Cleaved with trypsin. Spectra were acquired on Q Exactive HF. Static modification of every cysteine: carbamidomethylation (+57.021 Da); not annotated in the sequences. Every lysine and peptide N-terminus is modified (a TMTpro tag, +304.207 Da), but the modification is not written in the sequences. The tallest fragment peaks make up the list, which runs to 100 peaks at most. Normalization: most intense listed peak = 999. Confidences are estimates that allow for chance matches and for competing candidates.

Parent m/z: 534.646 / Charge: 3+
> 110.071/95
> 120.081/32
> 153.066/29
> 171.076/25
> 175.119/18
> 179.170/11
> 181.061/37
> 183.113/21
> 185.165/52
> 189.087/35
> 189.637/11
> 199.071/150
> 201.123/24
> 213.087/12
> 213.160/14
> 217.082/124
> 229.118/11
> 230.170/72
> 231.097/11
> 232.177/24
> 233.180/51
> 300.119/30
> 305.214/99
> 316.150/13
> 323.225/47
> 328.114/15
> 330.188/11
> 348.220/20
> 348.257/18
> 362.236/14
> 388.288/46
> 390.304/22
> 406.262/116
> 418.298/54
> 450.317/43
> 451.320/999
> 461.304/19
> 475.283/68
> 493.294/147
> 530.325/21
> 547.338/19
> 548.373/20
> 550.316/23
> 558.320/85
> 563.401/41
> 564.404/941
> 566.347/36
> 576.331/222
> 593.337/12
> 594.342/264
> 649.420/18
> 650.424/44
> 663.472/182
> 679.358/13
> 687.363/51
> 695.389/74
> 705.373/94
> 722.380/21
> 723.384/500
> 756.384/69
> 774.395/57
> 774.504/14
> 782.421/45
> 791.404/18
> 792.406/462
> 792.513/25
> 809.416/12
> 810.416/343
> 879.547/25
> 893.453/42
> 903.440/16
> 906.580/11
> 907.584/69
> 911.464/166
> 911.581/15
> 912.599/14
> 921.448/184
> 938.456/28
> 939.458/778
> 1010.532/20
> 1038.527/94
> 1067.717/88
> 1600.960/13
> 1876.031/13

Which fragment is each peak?
y(1) 451.320
y(2) 564.404
y(3) 663.472
y(4) 792.513
y(5) 879.547
b(1) 406.262
b(2) 493.294
b(3) 594.342
b(4) 723.384
b(5) 810.416
b(6) 939.458
b(7) 1038.527
y(4)-H2O 774.504
b(2)-H2O 475.283
b(3)-H2O 576.331
b(4)-H2O 705.373
b(5)-H2O 792.406
b(6)-H2O 921.448
a(3) 566.347
a(4) 695.389
a(5) 782.421
a(6) 911.464
a(7) 1010.532
int. ST-H2O 171.076
int. VL-CO 185.165
int. ST 189.087
int. ES-H2O 199.071
int. EV-CO 201.123
int. TE-H2O 213.087
int. VL 213.160
int. ES 217.082
int. EV 229.118
int. TE 231.097
int. SEV 316.150
intact tag 305.214

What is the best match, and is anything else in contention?
TSTESEVLK 0.99

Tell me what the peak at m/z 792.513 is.
The signal at m/z 792.513 corresponds to y(4), namely the last 4 residues (EVLK), charge 1+.

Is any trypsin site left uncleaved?
It has none.